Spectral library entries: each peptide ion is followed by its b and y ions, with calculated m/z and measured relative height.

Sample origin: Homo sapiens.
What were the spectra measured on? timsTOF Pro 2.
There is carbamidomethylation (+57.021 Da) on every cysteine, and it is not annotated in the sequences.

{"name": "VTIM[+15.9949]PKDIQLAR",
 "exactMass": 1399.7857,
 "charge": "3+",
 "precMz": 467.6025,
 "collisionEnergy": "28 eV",
 "mass_to_charge": [201.123, 470.782, 487.299, 544.300, 600.383, 715.410, 843.505, 940.557],
 "height": [78, 41, 36, 73, 42, 42, 17, 100],
 "ion": ["b2", "y8++", "y4", "y9++", "y5", "y6", "y7", "y8"]}

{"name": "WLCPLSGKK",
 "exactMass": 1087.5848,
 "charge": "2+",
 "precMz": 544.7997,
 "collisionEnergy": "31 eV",
 "mass_to_charge": [300.171, 332.229, 419.261, 532.345, 629.398, 670.338, 789.429, 902.513],
 "height": [48, 47, 41, 30, 100, 65, 46, 11],
 "ion": ["b2", "y3", "y4", "y5", "y6", "b5", "y7", "y8"]}

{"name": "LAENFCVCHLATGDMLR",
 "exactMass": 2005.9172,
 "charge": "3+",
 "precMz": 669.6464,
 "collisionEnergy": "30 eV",
 "mass_to_charge": [314.171, 419.243, 428.214, 507.263, 534.270, 587.279, 591.292, 692.340, 716.828, 763.377, 790.363, 834.381, 847.384, 876.461, 911.905, 947.424, 1173.550, 1432.649],
 "height": [26, 46, 22, 79, 8, 46, 31, 36, 56, 53, 18, 11, 29, 54, 30, 100, 48, 9],
 "ion": ["b3", "y3", "b4", "y9++", "y4", "y10++", "y5", "y6", "y12++", "y7", "y13++", "b7", "y14++", "y8", "y15++", "y16++", "y10", "y12"]}

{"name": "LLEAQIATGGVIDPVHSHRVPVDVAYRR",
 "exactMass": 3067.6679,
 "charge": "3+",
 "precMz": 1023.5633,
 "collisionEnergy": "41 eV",
 "mass_to_charge": [664.389, 668.398, 739.435, 840.483, 894.492, 1115.104, 1203.150, 1257.688, 1281.705],
 "height": [34, 19, 100, 95, 77, 50, 50, 16, 19],
 "ion": ["y5", "b6", "b7", "b8", "y15++", "y20++", "b23++", "y23++", "b13"]}